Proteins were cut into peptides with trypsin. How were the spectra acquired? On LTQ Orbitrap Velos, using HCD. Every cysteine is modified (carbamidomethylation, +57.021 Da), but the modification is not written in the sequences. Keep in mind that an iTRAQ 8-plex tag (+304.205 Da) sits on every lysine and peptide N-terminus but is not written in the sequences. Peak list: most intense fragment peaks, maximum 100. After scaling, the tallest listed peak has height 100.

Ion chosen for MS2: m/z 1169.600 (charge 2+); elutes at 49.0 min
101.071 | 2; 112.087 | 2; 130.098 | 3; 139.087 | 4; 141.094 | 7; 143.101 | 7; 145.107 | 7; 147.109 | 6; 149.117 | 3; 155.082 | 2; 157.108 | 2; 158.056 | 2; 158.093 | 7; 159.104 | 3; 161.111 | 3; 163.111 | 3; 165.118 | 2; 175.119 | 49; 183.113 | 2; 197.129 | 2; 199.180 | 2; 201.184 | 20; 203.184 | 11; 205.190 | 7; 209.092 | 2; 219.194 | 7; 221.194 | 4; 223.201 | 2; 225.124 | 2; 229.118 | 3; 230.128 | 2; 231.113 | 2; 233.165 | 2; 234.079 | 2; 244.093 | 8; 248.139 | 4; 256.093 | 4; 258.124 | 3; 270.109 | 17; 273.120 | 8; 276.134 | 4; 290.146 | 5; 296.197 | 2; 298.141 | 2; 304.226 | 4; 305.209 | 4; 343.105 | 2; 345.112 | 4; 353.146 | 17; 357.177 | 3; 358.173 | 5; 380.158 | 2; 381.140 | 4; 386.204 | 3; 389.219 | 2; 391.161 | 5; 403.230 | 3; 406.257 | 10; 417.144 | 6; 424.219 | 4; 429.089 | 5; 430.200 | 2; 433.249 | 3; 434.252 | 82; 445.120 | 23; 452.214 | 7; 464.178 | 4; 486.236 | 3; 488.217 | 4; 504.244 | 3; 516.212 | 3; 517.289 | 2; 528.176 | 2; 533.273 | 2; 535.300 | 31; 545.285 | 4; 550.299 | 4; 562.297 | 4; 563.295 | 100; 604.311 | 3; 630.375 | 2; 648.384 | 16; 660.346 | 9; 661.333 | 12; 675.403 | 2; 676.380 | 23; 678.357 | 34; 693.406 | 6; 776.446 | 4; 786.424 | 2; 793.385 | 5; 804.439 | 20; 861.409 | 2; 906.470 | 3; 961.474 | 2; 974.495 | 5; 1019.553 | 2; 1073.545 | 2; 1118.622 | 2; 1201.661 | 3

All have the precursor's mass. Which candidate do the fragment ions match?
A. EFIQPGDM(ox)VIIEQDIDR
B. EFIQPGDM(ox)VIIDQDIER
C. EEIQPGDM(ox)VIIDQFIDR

Answer: C

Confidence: near certain, 99%
Assigned peaks:
101.071 → immonium Q
112.087 → immonium R-NH3
155.082 → internal PG
157.108 → y(1)-H2O
158.093 → y(1)-NH3
175.119 → y(1)
229.118 → internal ID
244.093 → internal DQ
248.139 → internal QF-CO
270.109 → internal PGD
273.120 → y(2)-NH3
276.134 → internal QF
290.146 → y(2)
305.209 → whole tag
357.177 → internal IDQ
386.204 → y(3)-NH3
389.219 → internal QFI
391.161 → internal DQF
403.230 → y(3)
406.257 → a(1)
417.144 → internal PGDM(ox)
434.252 → b(1)
504.244 → internal IDQF
516.212 → internal PGDM(ox)V
533.273 → y(4)-NH3
535.300 → a(2)
545.285 → b(2)-H2O
550.299 → y(4)
563.295 → b(2)
648.384 → a(3)
660.346 → y(5)-H2O
661.333 → y(5)-NH3
676.380 → b(3)
678.357 → y(5)
776.446 → a(4)
786.424 → b(4)-H2O
793.385 → y(6)
804.439 → b(4)
906.470 → y(7)
1019.553 → y(8)
1073.545 → b(7)
1118.622 → y(9)
1201.661 → y(10)-CH4SO